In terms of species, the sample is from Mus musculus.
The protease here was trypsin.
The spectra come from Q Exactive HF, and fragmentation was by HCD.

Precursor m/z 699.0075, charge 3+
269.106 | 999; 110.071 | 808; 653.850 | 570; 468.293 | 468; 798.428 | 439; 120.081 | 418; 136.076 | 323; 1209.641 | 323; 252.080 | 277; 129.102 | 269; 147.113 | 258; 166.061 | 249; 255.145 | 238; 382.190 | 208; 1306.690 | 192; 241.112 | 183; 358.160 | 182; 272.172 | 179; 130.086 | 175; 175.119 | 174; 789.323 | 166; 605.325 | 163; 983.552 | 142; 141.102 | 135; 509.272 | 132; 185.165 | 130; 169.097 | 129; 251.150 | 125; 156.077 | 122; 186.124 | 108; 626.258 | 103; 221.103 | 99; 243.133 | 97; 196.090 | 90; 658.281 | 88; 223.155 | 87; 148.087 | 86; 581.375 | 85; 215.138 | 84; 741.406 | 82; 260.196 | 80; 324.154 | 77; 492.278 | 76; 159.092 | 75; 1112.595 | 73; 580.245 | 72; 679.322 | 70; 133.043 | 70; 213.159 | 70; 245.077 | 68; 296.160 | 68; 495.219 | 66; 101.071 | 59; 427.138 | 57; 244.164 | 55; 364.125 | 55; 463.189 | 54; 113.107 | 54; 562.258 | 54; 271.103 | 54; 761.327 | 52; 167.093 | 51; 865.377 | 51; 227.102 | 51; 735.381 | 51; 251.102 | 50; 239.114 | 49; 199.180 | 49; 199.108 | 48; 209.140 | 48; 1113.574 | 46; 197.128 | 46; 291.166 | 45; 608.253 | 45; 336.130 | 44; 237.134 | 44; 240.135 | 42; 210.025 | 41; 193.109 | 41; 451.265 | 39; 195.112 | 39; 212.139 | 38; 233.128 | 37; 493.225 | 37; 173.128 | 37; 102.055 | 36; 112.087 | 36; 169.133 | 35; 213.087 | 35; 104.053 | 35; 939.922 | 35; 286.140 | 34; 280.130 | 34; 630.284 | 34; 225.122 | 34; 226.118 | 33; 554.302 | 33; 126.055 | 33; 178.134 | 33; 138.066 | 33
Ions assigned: y1 +R = 175.119 | y2 +P = 272.172 | y3^2+ +V = 186.124 | y4 +P = 468.293 | y5 +I = 581.375 | y6 +C(+57.02) = 741.406 | y7 +G = 798.428 | y8 +K(+57.02) = 983.552 | y8^2+ = 492.278 | y9 +E = 1112.595 | y10 +P = 1209.641 | y10^2+ = 605.325 | y11 +P = 1306.690 | y11^2+ = 653.850 | y12^2+ +Y = 735.381 | b2 +MH = 269.106 | b3 +L = 382.190 | b5 +ED = 626.258 | b6 +Y = 789.323 | y2-17 = 255.145 | y4-17 = 451.265 | b4-18 = 493.225 | b5-18 = 608.253 | a2 = 241.112 | a6 = 761.327 | internal PV-28 = 169.133 | internal PP = 195.112 | internal PV = 197.128 | internal PE-28 = 199.108 | internal LE-28 = 215.138 | internal HL-28 = 223.155 | internal LE-18 = 225.122 | internal PE = 227.102 | internal LE = 243.133 | internal ED = 245.077 | internal HL = 251.150 | internal PPE = 324.154 | internal LED = 358.160 | internal HLED = 495.219 | internal PPEK(+57.02) = 509.272 | imm. E = 102.055 | imm. M = 104.053 | imm. H = 110.071 | imm. R-17 = 112.087 | imm. C(cam) = 133.043 | imm. Y = 136.076
Putative peptide: MHLEDYPPEK(+57.02)GC(+57.02)IPVPR
Chance of being right: 90%
Modifications: carbamidomethylation on K10 and carbamidomethylation on C12; Formula: C92H143N25O27S2; Mass error: -1.0 ppm; Share of listed intensity explained: 63%; Species: Mus musculus; Order taken from the database: M1-H2, E4-D5